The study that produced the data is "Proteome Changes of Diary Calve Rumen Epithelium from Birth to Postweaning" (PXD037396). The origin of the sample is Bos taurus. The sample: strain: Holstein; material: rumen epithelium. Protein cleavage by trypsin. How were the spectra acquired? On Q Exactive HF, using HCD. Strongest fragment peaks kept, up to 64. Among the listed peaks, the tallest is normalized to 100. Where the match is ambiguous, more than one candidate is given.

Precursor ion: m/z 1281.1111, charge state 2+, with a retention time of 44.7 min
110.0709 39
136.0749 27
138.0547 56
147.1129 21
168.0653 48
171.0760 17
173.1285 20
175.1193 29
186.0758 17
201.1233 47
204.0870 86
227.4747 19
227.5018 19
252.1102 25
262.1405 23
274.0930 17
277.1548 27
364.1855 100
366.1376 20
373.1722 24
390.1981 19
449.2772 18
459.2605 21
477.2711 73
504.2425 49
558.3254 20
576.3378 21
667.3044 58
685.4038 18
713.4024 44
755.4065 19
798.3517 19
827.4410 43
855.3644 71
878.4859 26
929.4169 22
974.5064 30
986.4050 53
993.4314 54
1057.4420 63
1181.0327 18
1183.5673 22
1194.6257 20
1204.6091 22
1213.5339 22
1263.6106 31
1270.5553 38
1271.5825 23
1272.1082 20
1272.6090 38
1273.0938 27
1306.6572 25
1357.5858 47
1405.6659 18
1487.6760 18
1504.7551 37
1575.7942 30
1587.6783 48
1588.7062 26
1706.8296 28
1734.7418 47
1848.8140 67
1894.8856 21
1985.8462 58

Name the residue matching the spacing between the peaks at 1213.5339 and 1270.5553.
A difference of 57.0214 is observed; it matches glycine (G), residue mass 57.0215.

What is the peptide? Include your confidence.
TVYLVHNFTESGGVAMGMYNQDK
Estimated confidence: 90%
Lower-ranked matches: none

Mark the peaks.
364.1855: b3
477.2711: b4
855.3644: y7
1848.8140: y17
1057.4420: y9
1985.8462: y18
667.3044: y5
993.4314: y18++
986.4050: y8
504.2425: y4
1587.6783: y15
201.1233: b2
1734.7418: y16
1357.5858: y13
713.4024: b6
827.4410: b7
110.0709: imm. H
1270.5553: y12
1504.7551: b14
1575.7942: b15
974.5064: b8
1706.8296: b16
136.0749: imm. Y
277.1548: int(YL)
252.1102: int(HN)
373.1722: y3-NH3
262.1405: y2
1204.6091: b10
1213.5339: y11
1894.8856: b18
576.3378: b5
147.1129: y1
459.2605: b4-H2O
173.1285: a2
558.3254: b5-H2O
798.3517: y6
390.1981: y3
685.4038: a6
1181.0327: y21++
449.2772: a4
1405.6659: b13

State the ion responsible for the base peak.
The signal at m/z 364.1855 is annotated b3: the first 3 residues (TVY), charge 1+.

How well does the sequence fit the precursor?
theoretical_mz=1281.0936; error=+13.7 ppm.